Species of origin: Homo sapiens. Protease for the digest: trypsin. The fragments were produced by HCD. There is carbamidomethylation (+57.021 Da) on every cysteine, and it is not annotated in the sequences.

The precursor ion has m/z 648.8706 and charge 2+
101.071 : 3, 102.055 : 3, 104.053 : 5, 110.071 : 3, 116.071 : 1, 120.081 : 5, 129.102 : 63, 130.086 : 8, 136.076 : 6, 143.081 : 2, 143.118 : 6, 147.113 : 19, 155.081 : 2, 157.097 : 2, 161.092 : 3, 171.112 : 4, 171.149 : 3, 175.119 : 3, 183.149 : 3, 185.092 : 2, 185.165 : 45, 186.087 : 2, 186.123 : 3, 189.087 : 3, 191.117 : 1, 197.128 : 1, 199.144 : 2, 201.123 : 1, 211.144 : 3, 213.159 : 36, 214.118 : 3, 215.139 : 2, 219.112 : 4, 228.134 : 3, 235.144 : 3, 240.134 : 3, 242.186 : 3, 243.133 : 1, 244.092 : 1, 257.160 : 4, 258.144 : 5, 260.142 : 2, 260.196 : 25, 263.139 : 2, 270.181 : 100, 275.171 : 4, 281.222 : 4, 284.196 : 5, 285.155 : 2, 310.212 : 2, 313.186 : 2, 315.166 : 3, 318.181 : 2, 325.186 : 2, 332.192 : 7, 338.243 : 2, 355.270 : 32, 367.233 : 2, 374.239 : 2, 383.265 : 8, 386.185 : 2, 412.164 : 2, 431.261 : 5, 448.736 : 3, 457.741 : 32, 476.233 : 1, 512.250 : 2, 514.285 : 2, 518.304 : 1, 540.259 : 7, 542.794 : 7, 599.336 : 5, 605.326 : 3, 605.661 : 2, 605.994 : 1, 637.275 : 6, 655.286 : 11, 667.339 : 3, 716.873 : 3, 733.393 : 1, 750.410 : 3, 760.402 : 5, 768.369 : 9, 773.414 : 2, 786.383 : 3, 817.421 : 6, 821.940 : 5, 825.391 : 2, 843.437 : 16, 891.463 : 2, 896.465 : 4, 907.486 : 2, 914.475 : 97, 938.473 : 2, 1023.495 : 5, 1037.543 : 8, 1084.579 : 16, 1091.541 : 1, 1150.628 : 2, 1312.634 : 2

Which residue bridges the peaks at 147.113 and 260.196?
For a gap of 113.083, the match is leucine or isoleucine (L/I), with residue mass 113.084.

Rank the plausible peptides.
VIGLPGPCKDIK
Estimated probability: 99%
Next best: -

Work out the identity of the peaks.
y1-H2O 129.102, y1-NH3 130.086, internal-IG-CO 143.118, y1 147.113, internal-PG 155.081, internal-IG 171.112, internal-LP-CO 183.149, a2 185.165, internal-LP 211.144, b2 213.159, a3 242.186, y2 260.196, b3 270.181, internal-IGL 284.196, internal-GLPG 325.186, a4 355.270, b4 383.265, internal-PCK 386.185, internal-PGPC 412.164, y8-H2O++ 448.736, y8++ 457.741, y9++ 514.285, internal-PGPCK 540.259, y10++ 542.794, y11++ 599.336, internal-PGPCKD 655.286, y6 760.402, y7 817.421, y8-H2O 896.465, y8 914.475, b10 1037.543, y10 1084.579, b11 1150.628

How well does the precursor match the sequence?
m/z (calc) = 648.8708; error = -0.4 ppm.

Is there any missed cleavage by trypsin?
Yes, 1: after K9.

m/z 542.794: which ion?
m/z 542.794 is identified as y10++, representing the last 10 residues (GLPGPCKDIK), charge 2+.

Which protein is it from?
Titin (TTN, Q8WZ42), residues 15403 to 15414.